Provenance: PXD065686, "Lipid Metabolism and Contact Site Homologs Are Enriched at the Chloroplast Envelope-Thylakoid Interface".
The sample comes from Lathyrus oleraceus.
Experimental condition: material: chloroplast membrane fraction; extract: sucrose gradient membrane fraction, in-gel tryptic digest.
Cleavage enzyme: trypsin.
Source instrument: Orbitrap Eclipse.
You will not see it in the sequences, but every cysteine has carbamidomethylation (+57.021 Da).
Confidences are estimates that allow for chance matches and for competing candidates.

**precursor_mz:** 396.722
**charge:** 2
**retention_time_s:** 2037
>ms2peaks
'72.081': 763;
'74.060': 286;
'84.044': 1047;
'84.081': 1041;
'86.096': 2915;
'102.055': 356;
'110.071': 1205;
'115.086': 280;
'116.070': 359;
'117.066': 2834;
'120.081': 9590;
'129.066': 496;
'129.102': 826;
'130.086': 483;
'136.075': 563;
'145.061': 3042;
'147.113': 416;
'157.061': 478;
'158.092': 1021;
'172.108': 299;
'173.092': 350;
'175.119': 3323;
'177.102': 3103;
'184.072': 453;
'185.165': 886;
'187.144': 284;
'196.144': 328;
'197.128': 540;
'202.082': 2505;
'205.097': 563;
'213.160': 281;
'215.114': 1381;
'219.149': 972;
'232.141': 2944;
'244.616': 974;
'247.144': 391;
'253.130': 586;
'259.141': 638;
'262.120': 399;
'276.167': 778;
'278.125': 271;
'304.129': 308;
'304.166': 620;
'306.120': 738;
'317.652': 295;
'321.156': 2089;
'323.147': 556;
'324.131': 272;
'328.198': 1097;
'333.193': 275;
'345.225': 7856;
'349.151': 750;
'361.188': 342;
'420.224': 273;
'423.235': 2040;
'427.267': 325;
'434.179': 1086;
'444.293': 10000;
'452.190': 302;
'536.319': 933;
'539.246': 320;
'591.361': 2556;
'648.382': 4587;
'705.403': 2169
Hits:
#1 SGGFVIGR: very high, 99%
Chemical formula: C35H57N11O10
Intensity explained: 77%
Protein match: Protein DETOXIFICATION (KIW84_020029, A0A9D4Y6A6)
Position in protein: 385-392
Species: Pisum sativum
Observed mass: 791.429 Da
Residues the ladder does not order: none
Ion assignments:
* 72.08 = immonium V
* 86.10 = immonium L/I
* 117.07 = a2
* 120.08 = immonium F
* 145.06 = b2
* 158.09 = y1-17
* 175.12 = y1
* 177.10 = int. GF-28
* 184.07 = b3-18
* 185.17 = int. VI-28
* 202.08 = b3
* 205.10 = int. GF
* 213.16 = int. VI
* 215.11 = y2-17
* 219.15 = int. FV-28
* 232.14 = y2
* 247.14 = int. FV
* 262.12 = int. GGF
* 304.17 = int. GFV
* 321.16 = a4
* 328.20 = y3-17
* 345.23 = y3
* 349.15 = b4
* 361.19 = int. GGFV
* 427.27 = y4-17
* 444.29 = y4
* 591.36 = y5
* 648.38 = y6
* 705.40 = y7
Probably co-isolated: EGHQVTLFTR (3+, m/z 396.54): y2 276.17, b3 324.13, y3 423.24, b4 452.19, y4 536.32